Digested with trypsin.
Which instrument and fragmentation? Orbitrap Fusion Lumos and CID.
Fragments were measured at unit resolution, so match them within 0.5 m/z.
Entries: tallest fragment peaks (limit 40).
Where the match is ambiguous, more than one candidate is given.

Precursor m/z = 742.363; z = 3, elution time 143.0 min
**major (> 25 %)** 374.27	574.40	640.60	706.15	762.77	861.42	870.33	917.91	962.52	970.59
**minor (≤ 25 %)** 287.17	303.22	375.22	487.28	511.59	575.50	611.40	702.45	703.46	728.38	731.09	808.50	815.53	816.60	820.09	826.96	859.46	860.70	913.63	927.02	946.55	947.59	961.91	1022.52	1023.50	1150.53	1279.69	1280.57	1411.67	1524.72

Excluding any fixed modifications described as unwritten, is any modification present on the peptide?
Modified: yes (a TMT 6/10/11-plex tag on the N-terminus).

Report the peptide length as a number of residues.
16 residues.

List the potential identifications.
(tmt)-QEQEDYQEMLQSLAQR
Match confidence: confident, 99%
Next best: nothing close

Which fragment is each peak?
303.22 -> y2+, 374.27 -> y3+, 375.22 -> y3+ M+1, 487.28 -> b2+ or y4+, 574.40 -> y5+, 640.60 -> b8++, 702.45 -> y6+, 703.46 -> y6+ M+1, 706.15 -> b9++, 762.77 -> b10++, 815.53 -> y7+, 816.60 -> y7+ M+1, 859.46 -> b5+, 870.33 -> y14++ or b12++, 946.55 -> y8+, 961.91 -> b14++, 1022.52 -> b6+, 1150.53 -> b7+, 1279.69 -> b8+

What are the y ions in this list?
y2, y3, y5, y6, y7 and y8.

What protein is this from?
Regulator of nonsense transcripts 2 (UPF2, Q9HAU5), residues 1223 to 1238.

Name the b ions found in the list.
b5, b6, b7, b8, b9, b10 and b14.